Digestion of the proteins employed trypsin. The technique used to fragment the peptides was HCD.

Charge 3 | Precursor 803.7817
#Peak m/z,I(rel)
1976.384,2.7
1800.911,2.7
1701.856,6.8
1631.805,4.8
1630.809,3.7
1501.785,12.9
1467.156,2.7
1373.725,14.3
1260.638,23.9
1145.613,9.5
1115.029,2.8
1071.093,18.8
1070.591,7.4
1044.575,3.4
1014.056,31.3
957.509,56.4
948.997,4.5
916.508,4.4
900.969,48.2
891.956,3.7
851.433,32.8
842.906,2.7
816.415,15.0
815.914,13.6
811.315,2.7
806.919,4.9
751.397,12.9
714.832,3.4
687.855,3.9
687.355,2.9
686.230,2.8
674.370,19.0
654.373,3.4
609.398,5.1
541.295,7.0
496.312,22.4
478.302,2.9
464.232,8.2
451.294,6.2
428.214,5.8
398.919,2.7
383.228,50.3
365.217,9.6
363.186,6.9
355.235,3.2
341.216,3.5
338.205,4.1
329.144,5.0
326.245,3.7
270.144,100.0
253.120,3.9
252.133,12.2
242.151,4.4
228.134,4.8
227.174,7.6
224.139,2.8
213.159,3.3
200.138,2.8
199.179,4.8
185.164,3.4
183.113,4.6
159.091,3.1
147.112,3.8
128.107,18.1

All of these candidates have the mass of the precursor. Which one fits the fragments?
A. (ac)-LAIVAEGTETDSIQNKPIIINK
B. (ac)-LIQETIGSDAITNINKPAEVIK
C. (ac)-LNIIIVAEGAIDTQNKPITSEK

C, (ac)-LNIIIVAEGAIDTQNKPITSEK. Matched b and y fragment ions: 1 for A, 2 for B and 24 for C.

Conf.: secure
Assignments:
| m/z | ion |
|---|---|
| 147.11 | y(1) |
| 363.19 | y(3) |
| 464.23 | y(4) |
| 674.37 | y(6) |
| 916.51 | y(8) |
| 1044.58 | y(9) |
| 1145.61 | y(10) |
| 1260.64 | y(11) |
| 1373.73 | y(12) |
| 1501.79 | y(14) |
| 751.40 | y(14)++ |
| 1630.81 | y(15) |
| 815.91 | y(15)++ |
| 1701.86 | y(16) |
| 851.43 | y(16)++ |
| 1800.91 | y(17) |
| 900.97 | y(17)++ |
| 957.51 | y(18)++ |
| 1014.06 | y(19)++ |
| 1070.59 | y(20)++ |
| 270.14 | b(2) |
| 383.23 | b(3) |
| 496.31 | b(4) |
| 609.40 | b(5) |
| 806.92 | y(15)-H2O++ |
| 891.96 | y(17)-H2O++ |
| 949.00 | y(18)-NH3++ |
| 252.13 | b(2)-H2O |
| 253.12 | b(2)-NH3 |
| 365.22 | b(3)-H2O |
| 478.30 | b(4)-H2O |
| 128.11 | a(1) |
| 242.15 | a(2) |
| 355.24 | a(3) |
| 185.16 | internal IV-CO |
| 199.18 | internal II-CO |
| 200.14 | internal NI-CO |
| 213.16 | internal IV |
| 227.17 | internal II |
| 228.13 | internal NI |
| 326.25 | internal IIV |
| 329.14 | internal AEGA |
| 341.22 | internal NII |
| 816.42 | y(15)++ isotope |
| 1631.81 | y(15) isotope |